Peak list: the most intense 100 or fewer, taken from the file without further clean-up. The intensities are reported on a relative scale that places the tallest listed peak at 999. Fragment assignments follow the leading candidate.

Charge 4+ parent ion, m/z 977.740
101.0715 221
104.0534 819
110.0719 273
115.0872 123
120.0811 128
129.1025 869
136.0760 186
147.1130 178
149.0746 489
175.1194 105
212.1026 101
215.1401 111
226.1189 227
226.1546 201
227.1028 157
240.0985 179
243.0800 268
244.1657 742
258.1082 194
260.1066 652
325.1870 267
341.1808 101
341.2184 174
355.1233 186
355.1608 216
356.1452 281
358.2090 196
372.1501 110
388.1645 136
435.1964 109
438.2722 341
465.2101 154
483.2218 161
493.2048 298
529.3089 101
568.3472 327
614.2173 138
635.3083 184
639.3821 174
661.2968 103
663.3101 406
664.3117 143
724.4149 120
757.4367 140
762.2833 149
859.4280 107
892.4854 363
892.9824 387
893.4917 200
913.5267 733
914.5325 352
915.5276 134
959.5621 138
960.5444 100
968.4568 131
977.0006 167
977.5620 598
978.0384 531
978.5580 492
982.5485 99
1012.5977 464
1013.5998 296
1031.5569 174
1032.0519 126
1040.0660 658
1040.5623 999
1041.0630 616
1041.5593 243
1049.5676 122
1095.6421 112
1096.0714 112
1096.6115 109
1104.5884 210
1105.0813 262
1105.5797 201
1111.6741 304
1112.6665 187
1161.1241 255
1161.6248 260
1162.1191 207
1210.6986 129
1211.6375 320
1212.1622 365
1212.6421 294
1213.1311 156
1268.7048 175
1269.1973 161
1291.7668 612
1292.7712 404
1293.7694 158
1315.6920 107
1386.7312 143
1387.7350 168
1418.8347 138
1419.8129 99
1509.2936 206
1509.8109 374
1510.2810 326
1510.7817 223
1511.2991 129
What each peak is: y18^2 iso1 = 1040.5623, y1-18 = 129.1025, imm(M) = 104.0534, y2 = 244.1657, y8 = 913.5267, y18^2 = 1040.0660, b2 = 260.1066, y18^2 iso2 = 1041.0630, y9 = 1012.5977, y8 iso1 = 914.5325, y4 = 438.2722, y21^2 = 1211.6375, y10 = 1111.6741, y9 iso1 = 1013.5998, imm(H) = 110.0719, b2-17 = 243.0800, y19^2 iso1 = 1105.0813, y20^2 iso1 = 1161.6248, y20^2 = 1161.1241, y18^2 iso3 = 1041.5593, imm(Q) = 101.0715, int. PQE = 355.1608, y19^2 = 1104.5884, y20^2 iso2 = 1162.1191, y26^2 = 1509.2936, y19^2 iso2 = 1105.5797, y2-18 = 226.1546, imm(Y) = 136.0760, y1 = 147.1130, y3 = 341.2184, y18-17^2 = 1031.5569, y24-18^2 = 1387.7350, int. PQEQ = 483.2218, b6 = 762.2833, y6 = 757.4367, b5-17 = 614.2173, y13 = 1418.8347, b3 = 388.1645, y8 iso2 = 915.5276, y18-17^2 iso1 = 1032.0519, y19-17^2 = 1096.0714, int. QEN = 372.1501, int. PYERD = 661.2968
Match: MQQENMKPQEQLTLEPYERDHAVVVGVYRPPPK with an M+1 precursor (prob. 30%); MQQEN(deam)MKPQEQLTLEPYERDHAVVVGVYRPPPK (prob. 25%); MQQENMKPQEQ(deam)LTLEPYERDHAVVVGVYRPPPK (prob. 15%); MQQENMKPQ(deam)EQLTLEPYERDHAVVVGVYRPPPK (prob. 15%)
Protein: rRNA 2'-O-methyltransferase fibrillarin (FBL, P22087)
Location: 286-318
Neutral mass: 3906.931 Da (M+1 peak)

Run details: Derived from Homo sapiens. Recorded for this sample: material: peripheral blood mononuclear cells; treatment: untreated control; extract: nuclear proteins; method: Q Exactive LC-MS/MS. Cleaved with trypsin. Which fragmentation method? HCD.